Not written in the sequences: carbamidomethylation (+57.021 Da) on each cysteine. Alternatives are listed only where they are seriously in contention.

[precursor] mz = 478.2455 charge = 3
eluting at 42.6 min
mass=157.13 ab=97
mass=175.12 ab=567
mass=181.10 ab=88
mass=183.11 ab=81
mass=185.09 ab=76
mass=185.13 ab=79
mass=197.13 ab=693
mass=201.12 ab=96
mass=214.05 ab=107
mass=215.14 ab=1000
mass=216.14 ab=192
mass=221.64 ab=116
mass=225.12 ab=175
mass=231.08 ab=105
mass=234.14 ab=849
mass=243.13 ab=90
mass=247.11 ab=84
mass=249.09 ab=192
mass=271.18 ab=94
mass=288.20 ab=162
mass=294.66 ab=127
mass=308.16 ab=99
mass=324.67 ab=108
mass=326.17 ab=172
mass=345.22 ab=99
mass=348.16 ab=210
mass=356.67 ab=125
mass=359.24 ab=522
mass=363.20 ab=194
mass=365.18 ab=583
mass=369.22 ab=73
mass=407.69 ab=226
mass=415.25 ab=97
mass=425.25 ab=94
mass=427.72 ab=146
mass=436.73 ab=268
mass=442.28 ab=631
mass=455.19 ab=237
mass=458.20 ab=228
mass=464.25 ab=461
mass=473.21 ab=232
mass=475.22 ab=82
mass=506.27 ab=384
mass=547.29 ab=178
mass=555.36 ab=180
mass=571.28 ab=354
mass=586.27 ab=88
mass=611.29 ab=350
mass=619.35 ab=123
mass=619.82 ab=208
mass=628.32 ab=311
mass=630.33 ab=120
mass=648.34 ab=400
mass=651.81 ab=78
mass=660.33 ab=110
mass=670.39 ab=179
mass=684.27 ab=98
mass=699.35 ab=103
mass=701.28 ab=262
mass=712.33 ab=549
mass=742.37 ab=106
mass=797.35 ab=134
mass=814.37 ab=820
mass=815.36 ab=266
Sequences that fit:
- IGREDQDLM[Oxidation]ALR (confident, 99%)
Modified residues: oxidation on M9 | Molecular formula: C58H101N19O21S | Mass error: +0.5 ppm | Explained intensity: 32% | Backbone bonds with an ion: 7 of 11 | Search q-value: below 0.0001 | Organism: Cupriavidus metallidurans | Residues the ladder does not order: G2-D5, Q6-D7
Fragment assignments:
mass=157.13 ab=97 assignment=?
mass=175.12 ab=567 assignment=y1
mass=181.10 ab=88 assignment=?
mass=183.11 ab=81 assignment=?
mass=185.09 ab=76 assignment=?
mass=185.13 ab=79 assignment=?
mass=197.13 ab=693 assignment=?
mass=201.12 ab=96 assignment=?
mass=214.05 ab=107 assignment=?
mass=215.14 ab=1000 assignment=?
mass=216.14 ab=192 assignment=?
mass=221.64 ab=116 assignment=?
mass=225.12 ab=175 assignment=?
mass=231.08 ab=105 assignment=?
mass=234.14 ab=849 assignment=?
mass=243.13 ab=90 assignment=?
mass=247.11 ab=84 assignment=?
mass=249.09 ab=192 assignment=?
mass=271.18 ab=94 assignment=y2-NH3
mass=288.20 ab=162 assignment=y2
mass=294.66 ab=127 assignment=?
mass=308.16 ab=99 assignment=?
mass=324.67 ab=108 assignment=?
mass=326.17 ab=172 assignment=?
mass=345.22 ab=99 assignment=?
mass=348.16 ab=210 assignment=?
mass=356.67 ab=125 assignment=?
mass=359.24 ab=522 assignment=y3
mass=363.20 ab=194 assignment=?
mass=365.18 ab=583 assignment=?
mass=369.22 ab=73 assignment=?
mass=407.69 ab=226 assignment=b7 2+
mass=415.25 ab=97 assignment=?
mass=425.25 ab=94 assignment=?
mass=427.72 ab=146 assignment=?
mass=436.73 ab=268 assignment=?
mass=442.28 ab=631 assignment=y4-CH4SO
mass=455.19 ab=237 assignment=?
mass=458.20 ab=228 assignment=int GRED
mass=464.25 ab=461 assignment=?
mass=473.21 ab=232 assignment=?
mass=475.22 ab=82 assignment=?
mass=506.27 ab=384 assignment=y4
mass=547.29 ab=178 assignment=?
mass=555.36 ab=180 assignment=y5-CH4SO
mass=571.28 ab=354 assignment=b5
mass=586.27 ab=88 assignment=?
mass=611.29 ab=350 assignment=?
mass=619.35 ab=123 assignment=?
mass=619.82 ab=208 assignment=?
mass=628.32 ab=311 assignment=y11-CH4SO 2+
mass=630.33 ab=120 assignment=?
mass=648.34 ab=400 assignment=?
mass=651.81 ab=78 assignment=?
mass=660.33 ab=110 assignment=y11 2+
mass=670.39 ab=179 assignment=y6-CH4SO
mass=684.27 ab=98 assignment=?
mass=699.35 ab=103 assignment=?
mass=701.28 ab=262 assignment=?
mass=712.33 ab=549 assignment=?
mass=742.37 ab=106 assignment=?
mass=797.35 ab=134 assignment=b7-NH3
mass=814.37 ab=820 assignment=b7
mass=815.36 ab=266 assignment=?

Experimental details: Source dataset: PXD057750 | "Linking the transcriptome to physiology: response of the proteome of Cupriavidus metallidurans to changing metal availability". The sample was prepared from Cupriavidus metallidurans CH34. Sample details: medium: Tris-buffered mineral salt medium with sodium gluconate. Digestion protease: trypsin. The instrument was Orbitrap Exploris 480, and the fragmentation method was HCD.